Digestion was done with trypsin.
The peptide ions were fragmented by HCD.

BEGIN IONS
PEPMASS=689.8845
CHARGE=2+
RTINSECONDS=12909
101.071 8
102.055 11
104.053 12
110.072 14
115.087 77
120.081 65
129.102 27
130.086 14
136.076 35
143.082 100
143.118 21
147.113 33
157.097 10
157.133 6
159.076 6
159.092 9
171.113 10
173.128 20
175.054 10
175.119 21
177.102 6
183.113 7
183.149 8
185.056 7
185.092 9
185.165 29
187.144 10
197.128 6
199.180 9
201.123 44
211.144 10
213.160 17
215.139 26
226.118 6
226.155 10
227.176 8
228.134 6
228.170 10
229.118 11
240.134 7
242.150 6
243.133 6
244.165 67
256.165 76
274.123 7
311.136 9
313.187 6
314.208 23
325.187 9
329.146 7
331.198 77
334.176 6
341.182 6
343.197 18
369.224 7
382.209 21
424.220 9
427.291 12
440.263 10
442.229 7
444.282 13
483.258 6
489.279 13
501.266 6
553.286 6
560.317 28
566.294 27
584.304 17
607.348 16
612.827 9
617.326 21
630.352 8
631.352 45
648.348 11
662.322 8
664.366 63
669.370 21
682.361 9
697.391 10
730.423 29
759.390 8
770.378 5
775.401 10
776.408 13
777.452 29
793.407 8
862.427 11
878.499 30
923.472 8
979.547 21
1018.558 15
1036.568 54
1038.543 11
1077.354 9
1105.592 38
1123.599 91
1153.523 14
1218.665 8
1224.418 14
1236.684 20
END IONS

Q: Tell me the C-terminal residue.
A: Lysine [K].

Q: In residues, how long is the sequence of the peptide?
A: A total of 13 residues.

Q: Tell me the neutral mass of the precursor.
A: Subtract 1.00728 from the m/z and multiply the result by 2: 1377.754 Da.

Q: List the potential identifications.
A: {"(+43.01)-VISGTTLGYLSPK": "99%"}

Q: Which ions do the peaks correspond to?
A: a1 at 115.087, y1-H2O at 129.102, y1-NH3 at 130.086, Imm-Y at 136.076, b1 at 143.082, LG-CO internal at 143.118, y1 at 147.113, SP-CO internal at 157.097, GT internal at 159.076, LG internal at 171.113, IS-CO internal at 173.128, IS-H2O internal at 183.113, SP internal at 185.092, TL-CO internal at 187.144, TL-H2O internal at 197.128, IS internal at 201.123, TL internal at 215.139, y2-H2O at 226.155, a2 at 228.170, y2 at 244.165, b2 at 256.165, y3-H2O at 313.187, b3-H2O at 325.187, y3 at 331.198, LGY internal at 334.176, b3 at 343.197, b4-H2O at 382.209, y4 at 444.282, b5-H2O at 483.258, b5 at 501.266, b6-H2O at 584.304, y5 at 607.348, y6 at 664.366, b7-H2O at 697.391, y7 at 777.452, y8 at 878.499, y9 at 979.547, y10-H2O at 1018.558, y10 at 1036.568, y11-H2O at 1105.592, y11 at 1123.599, y12-H2O at 1218.665, y12 at 1236.684

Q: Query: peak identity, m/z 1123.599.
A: The ion at m/z 1123.599 is y11, corresponding to the last 11 residues (SGTTLGYLSPK), charge 1+.

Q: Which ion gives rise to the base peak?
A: The ion b1 gives the peak at m/z 143.082; it corresponds to the first residue (V), charge 1+.